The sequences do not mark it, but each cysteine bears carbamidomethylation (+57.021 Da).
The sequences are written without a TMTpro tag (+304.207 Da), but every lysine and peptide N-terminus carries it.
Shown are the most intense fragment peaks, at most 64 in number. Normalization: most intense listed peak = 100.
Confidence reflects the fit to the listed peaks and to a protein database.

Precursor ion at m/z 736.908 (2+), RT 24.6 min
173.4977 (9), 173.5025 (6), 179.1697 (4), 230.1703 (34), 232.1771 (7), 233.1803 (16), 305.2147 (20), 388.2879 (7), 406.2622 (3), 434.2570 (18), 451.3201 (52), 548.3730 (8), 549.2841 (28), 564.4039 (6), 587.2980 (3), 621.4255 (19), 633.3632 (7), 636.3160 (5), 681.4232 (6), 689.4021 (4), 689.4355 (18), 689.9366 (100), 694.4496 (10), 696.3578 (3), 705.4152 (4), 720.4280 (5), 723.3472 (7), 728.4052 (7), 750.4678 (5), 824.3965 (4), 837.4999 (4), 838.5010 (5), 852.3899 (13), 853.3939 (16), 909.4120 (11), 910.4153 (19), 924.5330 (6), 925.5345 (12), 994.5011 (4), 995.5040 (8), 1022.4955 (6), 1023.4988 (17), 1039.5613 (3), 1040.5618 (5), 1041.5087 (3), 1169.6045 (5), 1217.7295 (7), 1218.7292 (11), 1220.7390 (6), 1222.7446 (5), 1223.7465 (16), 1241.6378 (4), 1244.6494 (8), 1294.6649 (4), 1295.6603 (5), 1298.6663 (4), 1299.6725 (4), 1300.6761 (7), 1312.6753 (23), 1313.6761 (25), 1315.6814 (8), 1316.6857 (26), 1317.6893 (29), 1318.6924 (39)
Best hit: EDSSEGIK - 0.99
Modifications: only the fixed ones
Explained intensity: 27%
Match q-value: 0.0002
Neutral mass: 1471.801 Da
Order taken from the database: none
Explained peaks:
451.3201 y1
564.4039 y2
621.4255 y3
750.4678 y4
837.4999 y5
924.5330 y6
1039.5613 y7
434.2570 b1
549.2841 b2
636.3160 b3
723.3472 b4
852.3899 b5
909.4120 b6
1022.4955 b7
406.2622 a1
824.3965 a5
994.5011 a7
305.2147 intact tag

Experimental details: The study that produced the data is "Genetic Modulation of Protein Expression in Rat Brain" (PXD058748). Sample from Rattus norvegicus. Conditions of this sample: material: whole brain. Protein cleavage by trypsin. Acquisition: HCD on Orbitrap Fusion.